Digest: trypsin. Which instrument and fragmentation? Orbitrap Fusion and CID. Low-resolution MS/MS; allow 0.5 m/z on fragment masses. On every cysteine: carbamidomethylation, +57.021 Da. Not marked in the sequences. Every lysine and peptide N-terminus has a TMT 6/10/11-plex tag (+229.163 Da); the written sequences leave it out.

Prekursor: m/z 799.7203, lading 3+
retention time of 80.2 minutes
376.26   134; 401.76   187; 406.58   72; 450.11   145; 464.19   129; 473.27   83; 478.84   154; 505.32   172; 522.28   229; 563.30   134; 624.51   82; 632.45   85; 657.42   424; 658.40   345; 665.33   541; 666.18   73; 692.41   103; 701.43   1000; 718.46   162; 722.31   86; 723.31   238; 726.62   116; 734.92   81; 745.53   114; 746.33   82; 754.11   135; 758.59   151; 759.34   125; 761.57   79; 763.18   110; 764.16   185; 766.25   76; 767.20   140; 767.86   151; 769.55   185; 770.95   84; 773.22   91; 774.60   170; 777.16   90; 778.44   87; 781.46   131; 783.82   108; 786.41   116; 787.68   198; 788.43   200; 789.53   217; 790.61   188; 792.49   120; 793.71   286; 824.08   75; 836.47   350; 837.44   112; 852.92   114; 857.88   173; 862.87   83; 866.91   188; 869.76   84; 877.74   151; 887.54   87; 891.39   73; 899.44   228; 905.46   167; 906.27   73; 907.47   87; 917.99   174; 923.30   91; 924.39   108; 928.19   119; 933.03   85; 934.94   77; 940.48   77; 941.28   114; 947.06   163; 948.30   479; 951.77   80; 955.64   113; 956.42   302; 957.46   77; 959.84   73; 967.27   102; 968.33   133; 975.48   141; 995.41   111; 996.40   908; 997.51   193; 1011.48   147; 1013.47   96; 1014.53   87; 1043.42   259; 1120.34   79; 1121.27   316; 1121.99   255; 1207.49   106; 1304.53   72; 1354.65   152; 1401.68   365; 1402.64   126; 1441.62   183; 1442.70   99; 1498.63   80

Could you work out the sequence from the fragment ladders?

Precursor m/z 799.7203 at 3+ works out to 2396.139 Da neutral mass.

Series: y; read from: C-terminus; start: water plus a proton (19.018):
y1 376.26: +357.24 = K(+229.16)
y2 505.32: +129.06 = E
y3 665.33: +160.01 = C(+57.02)
y5 899.44: +234.11 = a gap (could be A + Y, or F + S, or H + P, or M(+15.99) + S, in either order)
y6 956.42: +56.98 = G
y7 1043.42: +87.00 = S
y? 1304.53: +261.11 = a gap (could be C(+57.02) + T, or F + N, or M(+15.99) + N, in either order)
y? 1401.68: +97.15 = P
How far from the last y ion to MH+? 995.47 = a gap, left open

b series, N-terminal end first, starting from the mass of a proton (1.007):
b2 464.19: +463.18 = a gap (could be A + Y, or F + S, or H + P, or M(+15.99) + S, after taking off the terminal +229.16, in either order)
b3 563.30: +99.11 = V
b4 723.31: +160.01 = C(+57.02)
b5 836.47: +113.16 = L/I
b6 996.40: +159.93 = C(+57.02)
b? 1207.49: +211.09 = a gap (could be N + P, in either order)
b? 1354.65: +147.16 = F
b? 1441.62: +86.97 = S
b? 1498.63: +57.01 = G

From b 1207.49, y 1304.53 and the neutral mass: 113.87 = perhaps N, or G + G

Partial sequence: [463.18 Da]VCLCP[113.87 Da]FSG[234.11 Da]CEK. Any L could be I.

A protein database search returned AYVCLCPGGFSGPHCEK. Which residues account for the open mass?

The gap of 463.18 is (tmt)-AY, calculated 463.263.
The gap of 113.87 is GG, calculated 114.043.
The gap of 234.11 is PH, calculated 234.112.
Its calculated mass is 2396.148 Da, and the precursor gives 2396.139.

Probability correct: 0.99
Annotated peaks: 376.26 y1, 464.19 b2, 478.84 y6++, 505.32 y2, 563.30 b3, 624.51 y9++, 665.33 y3, 666.18 y3 M+1, 701.43 y11++, 723.31 b4, 781.46 y12++, 789.53 b13-H2O++, 793.71 p-H2O+++, 836.47 b5, 837.44 b5 M+1, 857.88 b14-H2O++, 866.91 b14++, 899.44 y5, 917.99 y14++, 947.06 b15++, 956.42 y6, 957.46 y6 M+1, 996.40 b6, 997.51 b6 M+1, 1011.48 b16++, 1043.42 y7, 1207.49 b9, 1304.53 y10, 1354.65 b10, 1401.68 y11, 1402.64 y11 M+1, 1441.62 b11, 1442.70 b11 M+1, 1498.63 b12